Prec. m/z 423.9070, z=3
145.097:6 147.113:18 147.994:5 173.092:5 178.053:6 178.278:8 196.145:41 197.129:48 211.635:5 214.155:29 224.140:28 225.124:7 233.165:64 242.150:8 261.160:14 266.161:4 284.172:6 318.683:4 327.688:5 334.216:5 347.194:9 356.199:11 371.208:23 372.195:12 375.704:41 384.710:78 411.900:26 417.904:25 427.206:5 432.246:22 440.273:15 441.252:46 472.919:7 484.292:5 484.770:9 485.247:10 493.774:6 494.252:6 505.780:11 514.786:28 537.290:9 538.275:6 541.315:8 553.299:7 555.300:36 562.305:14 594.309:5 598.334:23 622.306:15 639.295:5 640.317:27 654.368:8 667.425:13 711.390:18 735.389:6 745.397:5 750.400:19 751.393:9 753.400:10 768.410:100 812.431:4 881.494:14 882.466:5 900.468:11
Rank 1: QLFLGGVDRHK
Probability: 75%
Other possibilities: QIFLGGVDRHK, 25%
Leucine and isoleucine cannot be told apart here.
Labelled peaks for the leading candidate:
147.113	y1
284.172	y2
440.273	y3
555.300	y4
654.368	y5
327.688	y5(2+)
711.390	y6
356.199	y6(2+)
768.410	y7
384.710	y7(2+)
881.494	y8
441.252	y8(2+)
514.786	y9(2+)
242.150	b2
493.774	b9(2+)
562.305	b10(2+)
266.161	y2-H2O
537.290	y4-H2O
538.275	y4-NH3
318.683	y5-H2O(2+)
347.194	y6-H2O(2+)
750.400	y7-H2O
375.704	y7-H2O(2+)
432.246	y8-H2O(2+)
505.780	y9-H2O(2+)
224.140	b2-H2O
225.124	b2-NH3
371.208	b3-H2O
372.195	b3-NH3
484.292	b4-H2O
541.315	b5-H2O
598.334	b6-H2O
812.431	b8-H2O
484.770	b9-H2O(2+)
553.299	b10-H2O(2+)
214.155	a2
417.904	p-H2O(3+)
233.165	internal LF-CO
261.160	internal LF

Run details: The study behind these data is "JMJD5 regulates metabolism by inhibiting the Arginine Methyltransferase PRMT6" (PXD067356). Species in the dataset: Homo sapiens and Mus musculus. Experimental condition: genotype: JMJD5 wild type. Protease for the digest: trypsin. Setup: Orbitrap Fusion Lumos, HCD.